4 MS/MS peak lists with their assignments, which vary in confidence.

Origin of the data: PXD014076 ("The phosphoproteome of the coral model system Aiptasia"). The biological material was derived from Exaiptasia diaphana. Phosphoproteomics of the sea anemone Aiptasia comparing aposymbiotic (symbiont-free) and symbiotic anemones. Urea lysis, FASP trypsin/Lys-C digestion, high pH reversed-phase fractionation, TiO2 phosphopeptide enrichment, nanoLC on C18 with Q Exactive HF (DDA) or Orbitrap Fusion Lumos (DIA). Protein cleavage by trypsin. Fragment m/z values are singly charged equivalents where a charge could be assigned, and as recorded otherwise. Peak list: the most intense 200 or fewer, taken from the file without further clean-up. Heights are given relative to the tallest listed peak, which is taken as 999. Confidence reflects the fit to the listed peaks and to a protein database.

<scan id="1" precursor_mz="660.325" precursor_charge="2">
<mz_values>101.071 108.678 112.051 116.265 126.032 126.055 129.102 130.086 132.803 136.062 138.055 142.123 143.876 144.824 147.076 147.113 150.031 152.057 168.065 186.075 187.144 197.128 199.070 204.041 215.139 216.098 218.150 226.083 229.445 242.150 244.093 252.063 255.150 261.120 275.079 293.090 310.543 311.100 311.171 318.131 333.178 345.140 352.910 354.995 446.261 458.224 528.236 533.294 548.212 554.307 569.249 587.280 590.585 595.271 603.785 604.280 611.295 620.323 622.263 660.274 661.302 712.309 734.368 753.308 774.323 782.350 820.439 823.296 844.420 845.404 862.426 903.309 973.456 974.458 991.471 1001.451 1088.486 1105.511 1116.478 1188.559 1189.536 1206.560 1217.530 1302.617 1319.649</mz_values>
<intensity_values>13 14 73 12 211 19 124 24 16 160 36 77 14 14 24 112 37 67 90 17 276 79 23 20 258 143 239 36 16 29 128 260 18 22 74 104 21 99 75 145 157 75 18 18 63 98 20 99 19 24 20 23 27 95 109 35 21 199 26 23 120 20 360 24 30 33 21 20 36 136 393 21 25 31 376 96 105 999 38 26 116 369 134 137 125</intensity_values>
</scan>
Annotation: y1 at 147.113; y2 at 218.150; y3 at 333.178; y4 at 446.261; y5 at 533.294; y6 at 620.323; y7 at 734.368; y8 at 862.426; y9 at 991.471; y10 at 1105.511; y11 at 1206.560; y11(2+) at 603.785; b2 at 215.139; b4 at 458.224; y1-H2O at 129.102; y1-NH3 at 130.086; y8-H2O at 844.420; y8-NH3 at 845.404; y9-H2O at 973.456; y10-NH3 at 1088.486; y11-H2O at 1188.559; y11-NH3 at 1189.536; y11-NH3(2+) at 595.271; b2-H2O at 197.128; b3-H2O at 311.171; a2 at 187.144; precursor at 1319.649; int. TN at 216.098; int. NE-H2O at 226.083; int. NE at 244.093; int. TNE at 345.140; Imm-Q at 101.071
Proposed peptides:
1. ITNEQNSSLDAK, probability 0.99

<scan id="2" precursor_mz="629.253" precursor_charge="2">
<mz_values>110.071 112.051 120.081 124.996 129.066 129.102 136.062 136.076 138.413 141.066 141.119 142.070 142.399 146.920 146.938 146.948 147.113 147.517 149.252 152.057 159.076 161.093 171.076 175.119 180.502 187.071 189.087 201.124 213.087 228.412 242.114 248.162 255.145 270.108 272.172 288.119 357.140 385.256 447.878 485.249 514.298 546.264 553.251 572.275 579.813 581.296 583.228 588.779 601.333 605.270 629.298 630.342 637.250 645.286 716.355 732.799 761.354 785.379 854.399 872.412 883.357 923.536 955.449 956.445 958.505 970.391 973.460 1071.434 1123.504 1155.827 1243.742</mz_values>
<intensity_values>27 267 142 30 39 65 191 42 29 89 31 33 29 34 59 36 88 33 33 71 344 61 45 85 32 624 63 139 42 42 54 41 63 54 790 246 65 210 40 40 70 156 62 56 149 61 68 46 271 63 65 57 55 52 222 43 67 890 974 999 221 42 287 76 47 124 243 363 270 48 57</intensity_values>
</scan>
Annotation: y1 at 175.119; y2 at 272.172; y3 at 385.256; y4 at 514.298; y5 at 601.333; y6 at 716.355; y7 at 883.357; y8 at 970.391; y9 at 1071.434; b2 at 187.071; b3 at 288.119; y2-NH3 at 255.145; y7-H3PO4 at 785.379; y8-H3PO4 at 872.412; y9-H3PO4 at 973.460; b3-H2O at 270.108; b4-H2O at 357.140; a2 at 159.076; int. TS-CO at 161.093; int. TS-H2O at 171.076; int. TS at 189.087
Proposed peptides:
1. GETSS(+79.97)DSELPR, probability 0.99

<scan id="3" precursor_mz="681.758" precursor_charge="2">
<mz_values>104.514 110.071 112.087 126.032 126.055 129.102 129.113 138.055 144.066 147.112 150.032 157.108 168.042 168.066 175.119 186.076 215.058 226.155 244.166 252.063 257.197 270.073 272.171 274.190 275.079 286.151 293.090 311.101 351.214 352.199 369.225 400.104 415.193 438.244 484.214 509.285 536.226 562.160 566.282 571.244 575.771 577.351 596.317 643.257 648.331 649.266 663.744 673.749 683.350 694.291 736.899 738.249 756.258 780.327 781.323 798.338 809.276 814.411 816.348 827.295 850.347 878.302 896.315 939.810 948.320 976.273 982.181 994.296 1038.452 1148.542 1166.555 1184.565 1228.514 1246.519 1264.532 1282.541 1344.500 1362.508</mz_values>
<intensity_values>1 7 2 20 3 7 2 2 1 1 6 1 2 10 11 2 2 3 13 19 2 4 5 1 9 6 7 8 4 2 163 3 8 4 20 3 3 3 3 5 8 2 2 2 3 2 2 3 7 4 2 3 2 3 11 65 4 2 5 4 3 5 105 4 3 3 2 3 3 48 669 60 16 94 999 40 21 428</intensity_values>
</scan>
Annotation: y1 at 175.119; y2 at 272.171; y3 at 369.225; y4 at 536.226; y6 at 694.291; y7 at 781.323; y8 at 948.320; b2 at 286.151; b3 at 415.193; b6 at 756.258; b7 at 827.295; b8 at 994.296; y1-H2O at 157.108; y3-H2O at 351.214; y3-NH3 at 352.199; y4-H3PO4 at 438.244; y5-H3PO4 at 509.285; y6-H3PO4 at 596.317; y8-H3PO4 at 850.347; b4-H3PO4 at 484.214; b5-H3PO4 at 571.244; b6-H2O at 738.249; b7-H2O at 809.276; b8-H3PO4 at 896.315; b8-H2O at 976.273; a1 at 129.113; precursor at 1362.508; Imm-R-NH3 at 112.087
Proposed peptides:
1. REES(+79.97)SSAS(+79.97)PPR, probability 0.65
2. REES(+79.97)SS(+79.97)ASPPR, probability 0.10
3. REES(+79.97)S(+79.97)SASPPR, probability 0.10
The peaks do not settle the modification site.

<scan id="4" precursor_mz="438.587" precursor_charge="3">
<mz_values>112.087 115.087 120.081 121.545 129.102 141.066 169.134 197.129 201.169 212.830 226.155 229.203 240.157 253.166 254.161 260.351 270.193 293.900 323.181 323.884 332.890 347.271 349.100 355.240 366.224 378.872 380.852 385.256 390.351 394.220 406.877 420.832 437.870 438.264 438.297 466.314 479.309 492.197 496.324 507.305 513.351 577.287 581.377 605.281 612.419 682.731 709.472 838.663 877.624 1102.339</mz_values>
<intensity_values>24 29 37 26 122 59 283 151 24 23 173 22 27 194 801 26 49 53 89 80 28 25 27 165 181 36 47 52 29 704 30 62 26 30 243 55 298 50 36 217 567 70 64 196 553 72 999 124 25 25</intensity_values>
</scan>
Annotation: y4 at 513.351; y5 at 612.419; y6 at 709.472; y6(2+) at 355.240; b2 at 254.161; b4 at 492.197; b5 at 605.281; y1-H2O at 129.102; y2-H2O at 226.155; y4-NH3 at 496.324; b3-H3PO4 at 323.181; b4-H3PO4 at 394.220; b5-H3PO4 at 507.305; a5 at 577.287; int. PV-CO at 169.134; int. PV at 197.129; int. IR at 270.193; int. PVIR at 466.314; Imm-R-NH3 at 112.087
Proposed peptides:
1. RPS(+79.97)AIPVIRPK, probability 0.99